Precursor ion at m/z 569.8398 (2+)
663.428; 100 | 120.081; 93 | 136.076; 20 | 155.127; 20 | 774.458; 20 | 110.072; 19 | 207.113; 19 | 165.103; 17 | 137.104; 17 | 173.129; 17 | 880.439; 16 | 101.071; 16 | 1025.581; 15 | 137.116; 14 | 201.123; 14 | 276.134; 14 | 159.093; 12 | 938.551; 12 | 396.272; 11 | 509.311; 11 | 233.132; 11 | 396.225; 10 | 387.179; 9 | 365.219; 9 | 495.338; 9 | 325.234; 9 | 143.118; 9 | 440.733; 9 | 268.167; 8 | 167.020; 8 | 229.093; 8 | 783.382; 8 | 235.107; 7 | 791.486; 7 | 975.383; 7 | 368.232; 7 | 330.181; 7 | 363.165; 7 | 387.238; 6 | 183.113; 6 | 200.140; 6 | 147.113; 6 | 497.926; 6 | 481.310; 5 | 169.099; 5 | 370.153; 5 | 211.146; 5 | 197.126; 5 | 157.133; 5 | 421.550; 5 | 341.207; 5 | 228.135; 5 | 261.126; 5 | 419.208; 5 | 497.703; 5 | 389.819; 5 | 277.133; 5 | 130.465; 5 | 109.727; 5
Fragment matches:
- 155.13: y1
- 325.23: y3
- 396.27: y4
- 495.34: y5
- 663.43: y7
- 791.49: y8
- 938.55: y9
- 1025.58: y10
- 201.12: b2
- 137.12: y1-18
- 774.46: y8-17
- 183.11: b2-18
- 330.18: b3-18
- 173.13: a2
- 169.10: internal-PA
- 207.11: internal-SF-28
- 228.14: internal-VAG
- 235.11: internal-SF
- 268.17: internal-PAV
- 276.13: internal-FQ
- 363.17: internal-SFQ
- 396.23: internal-QPAV
- 509.31: internal-PAVAGI
- 101.07: immonium Q
- 120.08: immonium F
Possible peptides:
* ISFQPAVAGIK(+8) (confidence 99%)
Modifications: a heavy SILAC label on K11
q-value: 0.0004
Source protein: Integral membrane protein 2C (ITM2C, Q9NQX7)
Species: Homo sapiens
Measured neutral mass: 1137.665 Da

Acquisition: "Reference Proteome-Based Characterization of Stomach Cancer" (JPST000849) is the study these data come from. This sample is of Homo sapiens origin. Recorded for this sample: strain: SNU-1; material: cells; health: stomach cancer; fraction: fraction 7. Proteolysis: trypsin. The peptide ions were fragmented by HCD; the mass spectrometer was Q Exactive.